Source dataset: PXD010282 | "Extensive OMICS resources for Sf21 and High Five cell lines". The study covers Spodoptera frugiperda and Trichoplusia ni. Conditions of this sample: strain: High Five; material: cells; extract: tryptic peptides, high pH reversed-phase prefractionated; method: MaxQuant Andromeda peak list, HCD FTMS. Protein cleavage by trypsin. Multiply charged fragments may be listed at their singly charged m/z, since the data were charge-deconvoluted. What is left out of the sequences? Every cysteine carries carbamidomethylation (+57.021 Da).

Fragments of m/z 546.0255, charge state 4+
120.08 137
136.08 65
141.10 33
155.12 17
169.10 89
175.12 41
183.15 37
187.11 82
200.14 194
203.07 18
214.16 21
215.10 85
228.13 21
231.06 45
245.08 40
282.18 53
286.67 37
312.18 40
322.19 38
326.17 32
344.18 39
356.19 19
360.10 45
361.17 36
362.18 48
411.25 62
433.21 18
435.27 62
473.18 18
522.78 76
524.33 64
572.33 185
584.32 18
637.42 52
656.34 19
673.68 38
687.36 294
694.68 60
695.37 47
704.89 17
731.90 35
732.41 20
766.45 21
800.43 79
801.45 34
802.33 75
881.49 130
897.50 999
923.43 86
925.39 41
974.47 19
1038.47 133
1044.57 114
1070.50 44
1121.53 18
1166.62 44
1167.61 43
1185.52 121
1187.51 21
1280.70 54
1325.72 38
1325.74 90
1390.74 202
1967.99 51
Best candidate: VDDELM[Oxidation]HPALFPIDHIFR, probability 99%
Elemental formula: C100H149N25O28S | Precursor error: +0.2 ppm | Matched intensity: 58% | Backbone bonds with an ion: 12 of 17 | From protein: EIF-2-alpha kinase activator GCN1 (LOC113504678, A0A7E5WRW0) | Residues: 1086-1103 | Organism: Trichoplusia ni | Measured neutral mass: 2180.073 Da | Order taken from the database: D3-M6, P8-L10
Explained peaks:
y1+ +R	175.12
y2+ +F	322.19
y3+ +I	435.27
y4+ +H	572.33
y4++	286.67
y5+ +D	687.36
y5++	344.18
y6+ +I	800.43
y7+ +P	897.50
y8+ +F	1044.57
y8++	522.78
y11+ +PAL	1325.74
y12++ +H	731.90
y16+++	656.34
y17+++ +D	694.68
b2+ +VD	215.10
a2+	187.11
int. PA-CO	141.10
int. PA	169.10
int. DD-CO	203.07
int. DD	231.06
int. DE	245.08
int. PAL	282.18
int. PID	326.17
int. DDE	360.10
Imm-F	120.08